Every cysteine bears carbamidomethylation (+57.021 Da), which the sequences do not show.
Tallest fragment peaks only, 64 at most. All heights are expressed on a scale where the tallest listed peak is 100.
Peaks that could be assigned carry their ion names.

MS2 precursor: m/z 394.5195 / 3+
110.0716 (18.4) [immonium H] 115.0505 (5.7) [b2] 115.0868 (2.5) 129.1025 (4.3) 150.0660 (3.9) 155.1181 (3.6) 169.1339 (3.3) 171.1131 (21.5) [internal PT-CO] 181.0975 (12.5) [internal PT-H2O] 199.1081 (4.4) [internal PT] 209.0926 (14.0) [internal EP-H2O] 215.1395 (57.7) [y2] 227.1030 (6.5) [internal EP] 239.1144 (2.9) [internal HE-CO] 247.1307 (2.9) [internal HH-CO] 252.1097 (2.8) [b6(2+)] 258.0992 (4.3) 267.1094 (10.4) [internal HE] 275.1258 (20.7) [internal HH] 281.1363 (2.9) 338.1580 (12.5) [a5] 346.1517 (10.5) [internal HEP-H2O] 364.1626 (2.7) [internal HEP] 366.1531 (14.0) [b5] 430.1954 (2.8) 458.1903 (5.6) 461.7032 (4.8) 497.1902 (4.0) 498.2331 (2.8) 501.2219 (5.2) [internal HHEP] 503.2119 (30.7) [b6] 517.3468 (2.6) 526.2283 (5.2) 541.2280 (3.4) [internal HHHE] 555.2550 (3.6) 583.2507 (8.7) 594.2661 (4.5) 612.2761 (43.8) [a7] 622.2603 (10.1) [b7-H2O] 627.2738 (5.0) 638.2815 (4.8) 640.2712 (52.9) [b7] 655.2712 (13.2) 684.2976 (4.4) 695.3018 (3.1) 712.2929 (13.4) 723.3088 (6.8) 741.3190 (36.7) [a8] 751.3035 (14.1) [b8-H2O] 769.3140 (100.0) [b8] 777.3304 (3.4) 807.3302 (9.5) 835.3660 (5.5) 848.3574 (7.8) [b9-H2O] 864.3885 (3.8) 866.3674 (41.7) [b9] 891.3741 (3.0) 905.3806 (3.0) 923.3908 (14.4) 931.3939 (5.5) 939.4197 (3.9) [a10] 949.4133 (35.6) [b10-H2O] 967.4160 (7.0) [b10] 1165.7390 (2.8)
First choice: GGGGHHHEPTPV
ID confidence: 99%
Calculated mass: 1180.5374 Da
Matched intensity: 78%
Bond coverage: 7 of 11
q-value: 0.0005
Protein match: Pyr_redox_2 domain-containing protein (wah-1, Q9U229)
Residues: 32-43
Species: Caenorhabditis elegans
Observed mass: 1180.537 Da
Cleavage: one end was not made by the enzyme

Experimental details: The analysed material came from Caenorhabditis elegans. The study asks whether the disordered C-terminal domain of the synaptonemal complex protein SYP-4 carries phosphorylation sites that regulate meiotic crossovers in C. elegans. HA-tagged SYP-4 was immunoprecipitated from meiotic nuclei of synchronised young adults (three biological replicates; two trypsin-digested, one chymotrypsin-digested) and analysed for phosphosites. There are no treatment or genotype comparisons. Recorded for this sample: strain: syp-4::ha(ie29); gfp::cosa-1(meIs8); genotype: HA-tagged SYP-4, GFP-tagged COSA-1; material: meiotic nuclei from germline; time: young adult (48 hours after L1); medium: peptone-enriched nematode growth medium with E. coli OP50; treatment: bait: anti-HA antibody (SYP-4::HA); extract: anti-HA immunoprecipitation, in-gel digestion. Enzyme: chymotrypsin.